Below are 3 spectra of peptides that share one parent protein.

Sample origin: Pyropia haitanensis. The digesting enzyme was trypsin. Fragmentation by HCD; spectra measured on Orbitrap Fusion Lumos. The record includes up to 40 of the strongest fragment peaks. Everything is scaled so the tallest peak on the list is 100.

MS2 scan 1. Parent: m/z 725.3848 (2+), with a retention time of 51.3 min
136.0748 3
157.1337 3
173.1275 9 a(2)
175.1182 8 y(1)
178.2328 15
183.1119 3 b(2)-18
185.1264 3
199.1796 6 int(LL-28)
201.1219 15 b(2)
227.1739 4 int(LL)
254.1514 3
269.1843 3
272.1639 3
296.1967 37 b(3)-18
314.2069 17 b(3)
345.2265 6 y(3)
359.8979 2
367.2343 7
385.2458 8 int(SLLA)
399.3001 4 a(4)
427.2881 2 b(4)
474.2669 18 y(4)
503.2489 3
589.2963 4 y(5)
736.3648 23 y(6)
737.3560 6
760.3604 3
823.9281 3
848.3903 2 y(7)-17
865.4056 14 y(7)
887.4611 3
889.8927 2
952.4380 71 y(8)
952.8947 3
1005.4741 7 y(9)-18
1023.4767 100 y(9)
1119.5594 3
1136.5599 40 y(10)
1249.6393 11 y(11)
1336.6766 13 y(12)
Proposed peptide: ISLLASEFDEGLR
ID confidence: near certain, 99%

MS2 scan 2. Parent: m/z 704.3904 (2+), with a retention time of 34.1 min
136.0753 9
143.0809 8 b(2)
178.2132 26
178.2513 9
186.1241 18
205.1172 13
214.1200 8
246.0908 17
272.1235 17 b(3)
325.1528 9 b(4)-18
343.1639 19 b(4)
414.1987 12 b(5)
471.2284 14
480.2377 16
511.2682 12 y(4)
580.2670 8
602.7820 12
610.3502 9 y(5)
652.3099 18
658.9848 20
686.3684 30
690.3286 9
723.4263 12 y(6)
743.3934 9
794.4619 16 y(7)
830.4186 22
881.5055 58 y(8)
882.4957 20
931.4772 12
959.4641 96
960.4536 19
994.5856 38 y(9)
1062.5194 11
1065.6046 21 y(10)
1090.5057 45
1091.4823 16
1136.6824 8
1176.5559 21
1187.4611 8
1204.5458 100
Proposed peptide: AAEAALSALVHQAR
ID confidence: near certain, 99%

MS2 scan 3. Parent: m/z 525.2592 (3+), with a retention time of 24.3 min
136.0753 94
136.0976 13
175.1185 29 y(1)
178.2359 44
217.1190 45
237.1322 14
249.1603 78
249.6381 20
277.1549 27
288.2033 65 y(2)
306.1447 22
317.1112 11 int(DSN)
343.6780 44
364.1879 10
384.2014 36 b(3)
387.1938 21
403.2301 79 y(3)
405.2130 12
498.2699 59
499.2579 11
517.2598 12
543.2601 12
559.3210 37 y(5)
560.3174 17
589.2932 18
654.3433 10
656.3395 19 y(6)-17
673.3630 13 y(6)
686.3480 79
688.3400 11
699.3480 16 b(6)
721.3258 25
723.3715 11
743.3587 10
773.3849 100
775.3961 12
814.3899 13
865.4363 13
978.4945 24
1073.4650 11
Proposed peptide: FVHVTDDSNGVDLR
ID confidence: near certain, 99%

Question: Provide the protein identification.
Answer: Uncharacterized protein (I4F81_005687, A0ACC3BZ39, Pyropia yezoensis).

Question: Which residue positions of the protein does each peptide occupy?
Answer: AAEAALSALVHQAR (162-175), ISLLASEFDEGLR (187-199), FVHVTDDSNGVDLR (200-213).

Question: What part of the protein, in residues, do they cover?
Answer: 41 of 586 residues covered (7%).